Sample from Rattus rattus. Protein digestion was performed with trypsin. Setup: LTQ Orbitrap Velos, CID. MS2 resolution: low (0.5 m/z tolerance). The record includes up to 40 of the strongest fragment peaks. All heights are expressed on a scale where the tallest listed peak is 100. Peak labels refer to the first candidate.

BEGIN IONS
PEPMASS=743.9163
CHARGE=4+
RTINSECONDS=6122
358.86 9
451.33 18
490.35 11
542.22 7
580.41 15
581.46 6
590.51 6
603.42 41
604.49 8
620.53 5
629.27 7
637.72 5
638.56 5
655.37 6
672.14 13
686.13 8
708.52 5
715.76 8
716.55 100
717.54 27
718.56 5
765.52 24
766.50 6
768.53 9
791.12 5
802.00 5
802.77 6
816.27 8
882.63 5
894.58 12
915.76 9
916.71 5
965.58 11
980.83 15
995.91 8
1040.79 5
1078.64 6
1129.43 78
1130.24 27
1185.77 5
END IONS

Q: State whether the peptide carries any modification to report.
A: Yes, list an iTRAQ 8-plex tag on the N-terminus and an iTRAQ 8-plex tag on K21.

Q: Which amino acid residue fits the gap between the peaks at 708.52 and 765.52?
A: Taking the difference yields 57.00, in agreement with glycine (G), residue mass 57.02.

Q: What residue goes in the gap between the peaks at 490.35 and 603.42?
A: The residue mass of leucine or isoleucine (L/I) is 113.08, which matches the gap of 113.07.

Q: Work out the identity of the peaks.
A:
- y1, 451.33
- y2, 580.41
- y3, 708.52
- y4, 765.52
- y5, 894.58
- y6, 965.58
- y7, 1078.64
- y8^2+, 590.51
- y9^2+, 672.14
- y11^2+, 802.00
- y14^2+, 980.83
- y17^2+, 1129.43
- y18^2+, 1185.77
- b2, 490.35
- b3, 603.42
- b4, 716.55
- b4^2+, 358.86
- b10^2+, 686.13
- b12^2+, 816.27
- b6-18, 882.63
- b15-18^2+, 995.91
- y2 isotope, 581.46
- b3 isotope, 604.49
- b4 isotope, 717.54
- y4 isotope, 766.50

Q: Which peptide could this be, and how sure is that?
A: (itraq8)-QGLLPSLEDLLFYTIAEGQEK(itraq8)
Confidence: 0.99

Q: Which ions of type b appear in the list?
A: b2, b3, b4, b10 and b12.

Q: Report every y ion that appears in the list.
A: y1, y2, y3, y4, y5, y6, y7, y8, y9, y11, y14, y17 and y18.

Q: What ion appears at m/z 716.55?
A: Ion: b4. m/z: 716.55. Corresponds to the first 4 residues (QGLL), charge 1+.